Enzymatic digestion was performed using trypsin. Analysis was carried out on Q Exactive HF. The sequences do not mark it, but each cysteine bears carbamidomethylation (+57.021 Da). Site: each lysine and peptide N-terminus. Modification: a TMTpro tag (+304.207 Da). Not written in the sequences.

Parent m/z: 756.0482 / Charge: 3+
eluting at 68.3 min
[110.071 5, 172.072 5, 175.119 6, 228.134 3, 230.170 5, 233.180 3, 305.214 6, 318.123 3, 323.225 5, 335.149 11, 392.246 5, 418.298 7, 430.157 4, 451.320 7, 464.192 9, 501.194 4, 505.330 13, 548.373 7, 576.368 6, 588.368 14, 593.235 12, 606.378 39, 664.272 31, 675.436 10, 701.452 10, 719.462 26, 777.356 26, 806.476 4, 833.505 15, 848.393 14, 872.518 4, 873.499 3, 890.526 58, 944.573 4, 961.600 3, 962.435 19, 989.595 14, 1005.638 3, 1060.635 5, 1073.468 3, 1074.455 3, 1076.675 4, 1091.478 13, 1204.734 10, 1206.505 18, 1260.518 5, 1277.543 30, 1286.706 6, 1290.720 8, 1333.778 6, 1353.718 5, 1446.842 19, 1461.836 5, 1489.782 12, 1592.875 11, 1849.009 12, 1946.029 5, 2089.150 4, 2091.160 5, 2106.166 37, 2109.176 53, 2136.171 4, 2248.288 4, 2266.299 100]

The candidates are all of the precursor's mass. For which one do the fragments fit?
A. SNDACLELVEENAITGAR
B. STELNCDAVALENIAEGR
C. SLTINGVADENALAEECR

C.

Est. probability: 99%
Interpreted peaks: b6 (890.526) | b3 (606.378) | y5 (664.272) | y11 (1277.543) | y6 (777.356) | b4 (719.462) | y8 (962.435) | y10 (1206.505) | b5 (833.505) | y7 (848.393) | b7 (989.595) | b3-H2O (588.368) | b2 (505.330) | y9 (1091.478) | y4 (593.235) | b12 (1489.782) | y2 (335.149) | b4-H2O (701.452) | y3 (464.192) | y1 (175.119) | intact tag (305.214) | b1 (392.246) | y11-NH3 (1260.518) | int(NG) (172.072) | b8 (1060.635) | b6-H2O (872.518) | int(ADEN) (430.157) | y2-NH3 (318.123) | int(IN) (228.134) | a7 (961.600) | y9-H2O (1073.468) | b6-NH3 (873.499) | y9-NH3 (1074.455)